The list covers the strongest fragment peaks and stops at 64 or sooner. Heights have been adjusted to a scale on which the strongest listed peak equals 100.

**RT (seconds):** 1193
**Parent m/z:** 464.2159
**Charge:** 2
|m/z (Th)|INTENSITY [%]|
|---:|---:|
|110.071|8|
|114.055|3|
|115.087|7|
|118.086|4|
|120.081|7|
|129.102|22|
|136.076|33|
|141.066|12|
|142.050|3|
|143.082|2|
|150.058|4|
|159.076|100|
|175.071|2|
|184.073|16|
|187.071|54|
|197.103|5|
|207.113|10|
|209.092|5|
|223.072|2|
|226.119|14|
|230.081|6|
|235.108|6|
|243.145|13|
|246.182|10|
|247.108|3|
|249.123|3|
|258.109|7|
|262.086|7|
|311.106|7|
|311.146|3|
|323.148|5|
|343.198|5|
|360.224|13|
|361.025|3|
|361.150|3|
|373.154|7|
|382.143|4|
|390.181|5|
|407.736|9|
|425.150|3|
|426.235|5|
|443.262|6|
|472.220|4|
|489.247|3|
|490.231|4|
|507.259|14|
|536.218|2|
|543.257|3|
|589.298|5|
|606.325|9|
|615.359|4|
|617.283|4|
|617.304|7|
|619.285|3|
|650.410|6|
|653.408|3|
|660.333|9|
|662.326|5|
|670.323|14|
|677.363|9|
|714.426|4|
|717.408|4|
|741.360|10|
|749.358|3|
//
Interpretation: DAAYM(+15.99)NKV - 0.99
Formula: C39H62N10O14S
Monoisotopic mass: 926.4168 Da
Intensity explained: 62%
Neutral mass: 926.417 Da
Identified fragments: a2 (159.076) | b2 (187.071) | immonium Y (136.076) | y4 (507.259) | y5 (670.323) | internal NK (243.145) | y3 (360.224) | internal AY-CO (207.113) | y2 (246.182) | y6 (741.360) | y5-CH4SO (606.325) | y6-CH4SO (677.363) | internal YM(+15.99) (311.106) | internal M(+15.99)N (262.086) | b3 (258.109) | internal AA-CO (115.087) | internal AY (235.108) | y4-CH4SO (443.262) | y3-NH3 (343.198) | internal M(+15.99)NK (390.181) | internal AYM(+15.99) (382.143) | y4-NH3 (490.231) | y1 (118.086) | y4-H2O (489.247) | internal YM(+15.99)N (425.150) | internal AA (143.082)

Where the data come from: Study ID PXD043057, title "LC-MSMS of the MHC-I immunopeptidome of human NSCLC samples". Sample from Homo sapiens. Experimental condition: material: lung tumor tissue; clinical group: non-small cell lung carcinoma; extract: MHC class I immunoprecipitation (W6/32), eluted peptides. Protease digestion: not performed. What were the spectra measured on? orbitrap.